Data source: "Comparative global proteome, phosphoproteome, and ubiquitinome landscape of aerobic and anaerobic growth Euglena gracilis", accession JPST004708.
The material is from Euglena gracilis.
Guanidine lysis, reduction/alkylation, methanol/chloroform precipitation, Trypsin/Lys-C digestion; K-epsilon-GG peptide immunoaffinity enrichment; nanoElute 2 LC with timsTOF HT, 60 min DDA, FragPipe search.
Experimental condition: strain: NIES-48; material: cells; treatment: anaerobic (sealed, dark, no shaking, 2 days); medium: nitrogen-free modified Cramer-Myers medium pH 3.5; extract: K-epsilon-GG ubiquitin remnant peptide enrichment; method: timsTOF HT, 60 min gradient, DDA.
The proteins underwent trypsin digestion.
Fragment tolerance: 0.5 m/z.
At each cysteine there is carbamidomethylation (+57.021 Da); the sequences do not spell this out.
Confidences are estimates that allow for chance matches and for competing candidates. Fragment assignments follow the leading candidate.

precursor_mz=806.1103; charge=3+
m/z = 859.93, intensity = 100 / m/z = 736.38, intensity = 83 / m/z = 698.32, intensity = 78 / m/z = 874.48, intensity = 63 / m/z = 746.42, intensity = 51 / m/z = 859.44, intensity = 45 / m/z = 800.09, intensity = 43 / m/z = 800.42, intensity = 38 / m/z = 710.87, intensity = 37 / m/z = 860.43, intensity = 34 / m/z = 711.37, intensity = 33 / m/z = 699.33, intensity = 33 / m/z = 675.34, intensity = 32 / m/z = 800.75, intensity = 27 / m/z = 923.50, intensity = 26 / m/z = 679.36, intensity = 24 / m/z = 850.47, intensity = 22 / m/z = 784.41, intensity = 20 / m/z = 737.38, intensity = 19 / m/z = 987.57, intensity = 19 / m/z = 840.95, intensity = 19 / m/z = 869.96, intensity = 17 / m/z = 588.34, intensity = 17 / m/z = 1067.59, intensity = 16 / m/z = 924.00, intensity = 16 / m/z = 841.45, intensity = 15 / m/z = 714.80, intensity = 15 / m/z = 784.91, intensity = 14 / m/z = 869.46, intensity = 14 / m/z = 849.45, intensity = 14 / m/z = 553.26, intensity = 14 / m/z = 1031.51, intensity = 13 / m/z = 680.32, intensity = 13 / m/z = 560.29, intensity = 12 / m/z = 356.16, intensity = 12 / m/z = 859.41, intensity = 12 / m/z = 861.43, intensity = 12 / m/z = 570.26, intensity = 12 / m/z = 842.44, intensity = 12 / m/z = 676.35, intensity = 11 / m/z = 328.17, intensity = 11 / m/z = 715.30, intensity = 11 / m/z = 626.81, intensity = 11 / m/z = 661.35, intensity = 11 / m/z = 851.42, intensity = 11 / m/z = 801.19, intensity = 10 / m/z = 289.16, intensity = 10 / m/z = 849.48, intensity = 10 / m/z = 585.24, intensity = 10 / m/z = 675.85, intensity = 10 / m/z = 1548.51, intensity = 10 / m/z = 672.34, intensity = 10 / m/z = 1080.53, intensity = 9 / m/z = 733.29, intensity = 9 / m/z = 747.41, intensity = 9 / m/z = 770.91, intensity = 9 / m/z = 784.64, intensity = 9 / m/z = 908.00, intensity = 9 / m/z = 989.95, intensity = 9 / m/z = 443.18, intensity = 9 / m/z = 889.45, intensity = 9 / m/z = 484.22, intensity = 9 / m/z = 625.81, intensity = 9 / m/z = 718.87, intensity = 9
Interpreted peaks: y3 = 289.16, y7 = 679.36, y8 = 736.38, y9 = 849.45, y11 = 1067.59, y18^2 = 923.50, y19^2 = 987.57, b4 = 443.18, b10^2 = 560.29, b11^2 = 625.81, b12^2 = 675.34, b13^2 = 710.87, b14^2 = 784.41, b15^2 = 840.95, b16^2 = 869.96, y7-H2O = 661.35, b5-H2O = 553.26, b9-NH3 = 1031.51, parent-H2O^3 = 800.09, y7+i = 680.32, y8+i = 737.38
Match: EAEIKHARLAMVAFLGFATAAAK
Assignment confidence: strong
Chemical formula: C110H178N30O29S
Monoisotopic mass: 2415.3097 Da
Error: -0.2 ppm
Intensity explained: 34%
Protein: Chloroplast light-harvesting protein CP29 Lhcb4 (A4QPH7)
Protein positions: 223-245